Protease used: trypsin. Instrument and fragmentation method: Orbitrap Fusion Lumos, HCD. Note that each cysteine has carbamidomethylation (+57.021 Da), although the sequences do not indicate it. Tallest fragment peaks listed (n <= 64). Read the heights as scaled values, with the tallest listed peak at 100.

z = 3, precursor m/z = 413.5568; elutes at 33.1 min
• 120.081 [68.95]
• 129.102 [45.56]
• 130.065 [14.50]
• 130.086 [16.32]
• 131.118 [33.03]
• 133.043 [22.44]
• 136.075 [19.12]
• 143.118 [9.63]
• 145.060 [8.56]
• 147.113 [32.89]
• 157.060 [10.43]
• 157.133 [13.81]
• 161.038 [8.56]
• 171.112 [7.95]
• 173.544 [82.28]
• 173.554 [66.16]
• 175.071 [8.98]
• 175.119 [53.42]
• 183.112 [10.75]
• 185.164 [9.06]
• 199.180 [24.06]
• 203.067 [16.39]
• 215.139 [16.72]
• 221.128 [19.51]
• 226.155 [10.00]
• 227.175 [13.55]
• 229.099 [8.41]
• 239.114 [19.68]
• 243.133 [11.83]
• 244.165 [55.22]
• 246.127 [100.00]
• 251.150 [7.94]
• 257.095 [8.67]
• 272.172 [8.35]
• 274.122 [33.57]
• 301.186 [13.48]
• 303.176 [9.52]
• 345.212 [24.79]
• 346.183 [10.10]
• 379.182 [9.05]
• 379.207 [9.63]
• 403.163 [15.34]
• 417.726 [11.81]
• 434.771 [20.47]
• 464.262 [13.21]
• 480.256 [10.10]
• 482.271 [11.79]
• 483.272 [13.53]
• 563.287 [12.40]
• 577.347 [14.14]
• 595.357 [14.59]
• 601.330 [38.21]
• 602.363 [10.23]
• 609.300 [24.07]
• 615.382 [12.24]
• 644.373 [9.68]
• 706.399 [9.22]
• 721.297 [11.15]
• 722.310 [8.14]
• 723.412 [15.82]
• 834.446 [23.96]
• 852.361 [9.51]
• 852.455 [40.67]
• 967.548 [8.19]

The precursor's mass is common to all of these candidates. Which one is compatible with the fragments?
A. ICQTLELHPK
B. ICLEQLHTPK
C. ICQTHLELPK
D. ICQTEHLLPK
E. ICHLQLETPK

B. b and y ions matched: 5 for A, 10 for B, 5 for C, 5 for D and 6 for E.

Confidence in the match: secure, 99%
Fragment assignments:
129.102	y1-H2O
130.086	y1-NH3
133.043	imm(C(cam))
147.113	y1
226.155	y2-H2O
244.165	y2
246.127	a2
274.122	b2
345.212	y3
379.207	internal QLH
403.163	internal CLE
417.726	y7-H2O 2+
464.262	y4-H2O
480.256	internal QLHT
482.271	y4
483.272	y8 2+
563.287	y9 2+
577.347	y5-H2O
595.357	y5
723.412	y6
834.446	y7-H2O
852.455	y7